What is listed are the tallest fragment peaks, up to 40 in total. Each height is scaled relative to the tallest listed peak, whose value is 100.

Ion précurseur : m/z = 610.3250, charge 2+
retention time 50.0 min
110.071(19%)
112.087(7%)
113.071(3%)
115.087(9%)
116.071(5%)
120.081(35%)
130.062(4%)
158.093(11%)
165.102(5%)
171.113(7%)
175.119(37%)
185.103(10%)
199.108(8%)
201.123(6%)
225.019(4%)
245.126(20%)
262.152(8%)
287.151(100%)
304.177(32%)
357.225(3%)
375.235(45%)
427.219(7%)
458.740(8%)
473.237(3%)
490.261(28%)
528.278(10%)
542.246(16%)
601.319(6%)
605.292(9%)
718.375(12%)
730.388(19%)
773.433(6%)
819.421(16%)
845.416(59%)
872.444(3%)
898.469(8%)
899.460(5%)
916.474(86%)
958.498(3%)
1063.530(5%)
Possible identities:
- FRPTLDDISR, 0.99
PTMs: none | Elemental formula: C53H86N16O17 | Calculated mass: 1218.6357 Da | Backbone bonds with an ion: 8 of 9 | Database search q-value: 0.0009 | Source protein: Heme-binding protein (JK351_12795, A0A8T5CGM3) | Protein positions: 75-84 | Species: Haloferax volcanii | Measured neutral mass: 1218.635 Da | Residues the ladder does not order: F1-R2
Ions assigned:
110.071(19%) n/a
112.087(7%) R-17 immonium
113.071(3%) n/a
115.087(9%) n/a
116.071(5%) n/a
120.081(35%) F immonium
130.062(4%) n/a
158.093(11%) y1-17
165.102(5%) n/a
171.113(7%) int PT-28
175.119(37%) y1
185.103(10%) n/a
199.108(8%) int PT
201.123(6%) int IS
225.019(4%) n/a
245.126(20%) y2-17
262.152(8%) y2
287.151(100%) b2-17
304.177(32%) b2
357.225(3%) y3-18
375.235(45%) y3
427.219(7%) int PTLD
458.740(8%) y8^2
473.237(3%) y4-17
490.261(28%) y4
528.278(10%) y9-17^2
542.246(16%) int PTLDD
601.319(6%) prec-18^2
605.292(9%) y5
718.375(12%) y6
730.388(19%) b6
773.433(6%) n/a
819.421(16%) y7
845.416(59%) b7
872.444(3%) n/a
898.469(8%) y8-18
899.460(5%) n/a
916.474(86%) y8
958.498(3%) b8
1063.530(5%) n/a

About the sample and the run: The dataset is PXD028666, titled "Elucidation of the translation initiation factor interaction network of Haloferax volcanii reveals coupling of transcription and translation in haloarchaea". In terms of species, the sample is from Haloferax volcanii. Sample details: material: cytoplasmic extract, nickel affinity eluate; extract: His6-tag co-affinity isolation, tryptic digest. Protein cleavage by trypsin. Fragment spectra were generated by HCD and measured on LTQ Orbitrap Velos.